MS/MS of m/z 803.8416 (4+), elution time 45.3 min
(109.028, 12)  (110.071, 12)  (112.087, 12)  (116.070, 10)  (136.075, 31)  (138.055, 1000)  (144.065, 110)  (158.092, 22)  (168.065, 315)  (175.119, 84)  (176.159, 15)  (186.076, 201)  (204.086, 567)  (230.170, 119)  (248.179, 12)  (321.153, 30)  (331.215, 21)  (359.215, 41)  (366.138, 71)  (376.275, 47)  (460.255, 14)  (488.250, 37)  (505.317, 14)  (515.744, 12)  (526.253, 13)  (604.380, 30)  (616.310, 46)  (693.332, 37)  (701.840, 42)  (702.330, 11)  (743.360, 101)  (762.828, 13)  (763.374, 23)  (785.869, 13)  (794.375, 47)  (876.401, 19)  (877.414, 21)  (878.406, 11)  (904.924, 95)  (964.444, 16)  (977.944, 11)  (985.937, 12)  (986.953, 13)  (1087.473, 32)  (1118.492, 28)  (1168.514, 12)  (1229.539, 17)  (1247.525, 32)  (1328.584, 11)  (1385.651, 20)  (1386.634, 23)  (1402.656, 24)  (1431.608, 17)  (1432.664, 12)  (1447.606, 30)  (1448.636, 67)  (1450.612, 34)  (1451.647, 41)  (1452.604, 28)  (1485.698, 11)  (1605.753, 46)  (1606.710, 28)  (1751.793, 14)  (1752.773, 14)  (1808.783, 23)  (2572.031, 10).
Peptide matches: {"[+229.1629]-EEQFN[+1809.6661]STYR": 0.90}
Calculated mass: 3211.3388 Da; Backbone bonds with an ion: 7 of 8; Neutral mass: 3211.337 Da; Stretches of unproven order: T7-Y8
Assigned peaks: 112.087 imm(R-NH3), 136.075 imm(Y), 138.055 HexNAc fragment, 144.065 HexNAc fragment, 158.092 y(1)-NH3, 168.065 HexNAc-2H2O, 175.119 y(1), 186.076 HexNAc-H2O, 204.086 HexNAc, 230.170 intact tag, 321.153 y(2)-NH3, 331.215 a(1), 359.215 b(1), 366.138 HexHexNAc, 460.255 a(2), 488.250 b(2), 526.253 y(4), 616.310 b(3), 701.840 Y0++, 763.374 b(4), 876.401 Y1+Fuc++, 877.414 b(5), 904.924 Y2++, 964.444 b(6), 977.944 Y2+Fuc++, 985.937 Y3++, 1402.656 Y0, 1605.753 Y1, 1751.793 Y1+Fuc

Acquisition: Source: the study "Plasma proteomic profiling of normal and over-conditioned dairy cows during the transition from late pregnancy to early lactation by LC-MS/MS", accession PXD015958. In terms of species, the sample is from Bos taurus. The study asks how the plasma proteome of dairy cows changes during the transition from late pregnancy to early lactation, and whether it differs between over-conditioned (high body condition score) and normal cows. Plasma from 5 cows per group at days -49, +7 and +21 relative to calving was measured by TMT 10plex quantitative proteomics, with a pooled internal standard in each plex. Sample details: strain: Holstein; material: blood plasma. The sample was digested using trypsin. The mass spectrometer was Q Exactive Plus.